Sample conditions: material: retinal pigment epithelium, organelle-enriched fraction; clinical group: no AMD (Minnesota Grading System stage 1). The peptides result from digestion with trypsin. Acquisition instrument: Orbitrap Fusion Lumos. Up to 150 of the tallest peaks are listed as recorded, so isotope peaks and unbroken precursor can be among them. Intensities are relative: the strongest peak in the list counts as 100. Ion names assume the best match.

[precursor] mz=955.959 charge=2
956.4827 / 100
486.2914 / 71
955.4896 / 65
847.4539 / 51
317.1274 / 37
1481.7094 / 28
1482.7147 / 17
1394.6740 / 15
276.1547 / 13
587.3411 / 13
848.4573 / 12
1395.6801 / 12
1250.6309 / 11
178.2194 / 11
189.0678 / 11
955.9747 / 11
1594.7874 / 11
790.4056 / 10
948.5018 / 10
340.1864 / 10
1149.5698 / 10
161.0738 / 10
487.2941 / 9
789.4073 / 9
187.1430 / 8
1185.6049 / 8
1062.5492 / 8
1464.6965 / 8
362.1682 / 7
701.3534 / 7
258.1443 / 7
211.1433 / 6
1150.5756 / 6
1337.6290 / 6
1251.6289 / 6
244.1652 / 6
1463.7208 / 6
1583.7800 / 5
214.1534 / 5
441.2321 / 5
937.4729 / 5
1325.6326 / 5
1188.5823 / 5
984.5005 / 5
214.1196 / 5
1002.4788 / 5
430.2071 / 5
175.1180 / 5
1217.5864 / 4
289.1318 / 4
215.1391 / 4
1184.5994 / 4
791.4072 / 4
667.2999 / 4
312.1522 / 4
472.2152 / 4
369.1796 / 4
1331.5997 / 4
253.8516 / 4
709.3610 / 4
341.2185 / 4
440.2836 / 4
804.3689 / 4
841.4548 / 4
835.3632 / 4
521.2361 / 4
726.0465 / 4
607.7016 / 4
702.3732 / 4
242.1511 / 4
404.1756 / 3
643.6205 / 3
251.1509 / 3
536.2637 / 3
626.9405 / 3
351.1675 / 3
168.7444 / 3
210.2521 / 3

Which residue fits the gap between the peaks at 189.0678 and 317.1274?
Gap 128.0596: glutamine (Q), residue mass 128.0586.

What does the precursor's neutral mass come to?
The m/z less the proton mass (1.00728), all multiplied by 2, is 1909.903 Da.

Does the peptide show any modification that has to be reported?
Modifications to report: none.

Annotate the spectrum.
y_2 +EK = 276.1547, y_4 +PL = 486.2914, y_5 +T = 587.3411, y_7 +PY = 847.4539, y_8 +T = 948.5018, y_9 +N = 1062.5492, y_10 +S = 1149.5698, y_11 +T = 1250.6309, y_13 +GS = 1394.6740, y_14 +S = 1481.7094, y_15 +L = 1594.7874, b_2 +GM = 189.0678, b_3 +Q = 317.1274, b_4 +L = 430.2071, y_2-H2O = 258.1443, y_14-H2O = 1463.7208, y_14-NH3 = 1464.6965, a_2 = 161.0738, a_3 = 289.1318, int. PL = 211.1433, int. QL-CO = 214.1534, int. QL = 242.1511, int. PLE = 340.1864, int. TPY = 362.1682, int. TSNT = 404.1756, int. TPLE = 441.2321, int. PYTPLE = 701.3534, y_4+i = 487.2941, y_7+i = 848.4573, y_10+i = 1150.5756, y_11+i = 1251.6289, y_13+i = 1395.6801, y_14+i = 1482.7147

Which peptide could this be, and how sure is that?
#1 GMQLSGSTSNTPYTPLEK | 0.99

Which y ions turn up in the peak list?
y2, y4, y5, y7, y8, y9, y10, y11, y13, y14 and y15.

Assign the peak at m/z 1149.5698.
The signal at m/z 1149.5698 is annotated y_10: the last 10 residues (SNTPYTPLEK), charge 1+.

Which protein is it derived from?
Bridge-like lipid transfer protein family member 1 (BLTP1, Q2LD37), residues 1572 to 1589.

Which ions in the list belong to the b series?
b2, b3 and b4.